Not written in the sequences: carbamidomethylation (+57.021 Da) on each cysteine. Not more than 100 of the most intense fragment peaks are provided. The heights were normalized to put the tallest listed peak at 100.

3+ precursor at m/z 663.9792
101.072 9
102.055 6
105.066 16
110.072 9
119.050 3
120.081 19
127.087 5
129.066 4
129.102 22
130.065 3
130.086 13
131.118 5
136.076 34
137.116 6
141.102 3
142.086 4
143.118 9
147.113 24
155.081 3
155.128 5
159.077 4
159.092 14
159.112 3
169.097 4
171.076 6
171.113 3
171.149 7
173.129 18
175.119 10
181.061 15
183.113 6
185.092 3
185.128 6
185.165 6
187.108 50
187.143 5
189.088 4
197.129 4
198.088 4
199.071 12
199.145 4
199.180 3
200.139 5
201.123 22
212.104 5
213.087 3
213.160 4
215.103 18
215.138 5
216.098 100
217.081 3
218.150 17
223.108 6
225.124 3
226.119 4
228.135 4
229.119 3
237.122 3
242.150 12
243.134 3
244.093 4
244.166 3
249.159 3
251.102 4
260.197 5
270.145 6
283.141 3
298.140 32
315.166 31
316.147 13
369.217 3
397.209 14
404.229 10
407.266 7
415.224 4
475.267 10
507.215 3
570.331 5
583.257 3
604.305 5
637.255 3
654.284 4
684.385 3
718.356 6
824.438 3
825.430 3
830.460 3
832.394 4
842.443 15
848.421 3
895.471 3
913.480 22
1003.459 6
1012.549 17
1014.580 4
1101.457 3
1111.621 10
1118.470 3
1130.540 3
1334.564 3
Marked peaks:
mz,ion
147.113,y1
218.150,y2
404.229,y3
475.267,y4
604.305,y5
718.356,y6
832.394,y7
1003.459,y9
1334.564,y12
215.103,b2
316.147,b3
129.102,y1-H2O
130.086,y1-NH3
200.139,y2-H2O
201.123,y2-NH3
1101.457,y10-NH3
298.140,b3-H2O
397.209,b4-H2O
187.108,a2
101.072,imm Q
102.055,imm E
159.092,imm W
Peptide matches:
1. DVTVLQN(+0.98)TDGNNNEAWAK (confidence 0.80)
2. DVTVLQ(+0.98)NTDGNNNEAWAK (confidence 0.15)
The doubt is over which residue is modified.
Organism: Homo sapiens
Precursor neutral mass: 1988.916 Da

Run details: Source species: Homo sapiens. Sample conditions: material: breast tumour tissue (FFPE) spiked with super-SILAC mix. The proteins underwent trypsin digestion. Fragmented using HCD.